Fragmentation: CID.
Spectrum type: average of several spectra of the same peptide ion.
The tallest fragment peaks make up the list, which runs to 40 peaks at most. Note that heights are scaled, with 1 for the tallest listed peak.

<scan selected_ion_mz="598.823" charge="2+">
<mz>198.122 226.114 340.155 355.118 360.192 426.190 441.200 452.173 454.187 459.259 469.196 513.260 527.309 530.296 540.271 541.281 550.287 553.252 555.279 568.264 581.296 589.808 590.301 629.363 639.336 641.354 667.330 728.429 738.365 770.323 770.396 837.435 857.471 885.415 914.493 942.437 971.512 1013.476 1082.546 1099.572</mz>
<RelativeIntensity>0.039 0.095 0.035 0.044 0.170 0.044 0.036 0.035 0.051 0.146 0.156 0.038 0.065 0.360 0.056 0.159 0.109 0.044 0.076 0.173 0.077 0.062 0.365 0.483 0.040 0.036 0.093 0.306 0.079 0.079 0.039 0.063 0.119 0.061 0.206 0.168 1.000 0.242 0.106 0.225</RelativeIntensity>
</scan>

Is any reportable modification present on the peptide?
Negative.

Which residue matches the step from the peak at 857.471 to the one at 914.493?
gap=57.022; residue=glycine (G); residue mass=57.021

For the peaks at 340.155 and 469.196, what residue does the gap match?
A residue mass of 129.043, that of glutamate (E), matches the observed gap of 129.041.

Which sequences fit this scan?
PQGGEVVAVGAGR
Est. probability: 99%

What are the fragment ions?
a2 = 198.122; b2 = 226.114; b4 = 340.155; y4 = 360.192; a5 = 441.200; b5-NH3 = 452.173; y5 = 459.259; b5 = 469.196; y6 = 530.296; a6 = 540.271; y12-H2O++ = 541.281; y12++ = 550.287; b6 = 568.264; precursor-H2O++ = 589.808; precursor-NH3++ = 590.301; y7 = 629.363; a7 = 639.336; b7 = 667.330; y8 = 728.429; b8 = 738.365; b9 = 837.435; y9 = 857.471; y10 = 914.493; y11 = 971.512; y12-NH3 = 1082.546; y12 = 1099.572

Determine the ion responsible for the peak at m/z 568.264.
The identity of the m/z 568.264 peak is b6: the first 6 residues (PQGGEV), charge 1+.

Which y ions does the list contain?
y4, y5, y6, y7, y8, y9, y10, y11 and y12.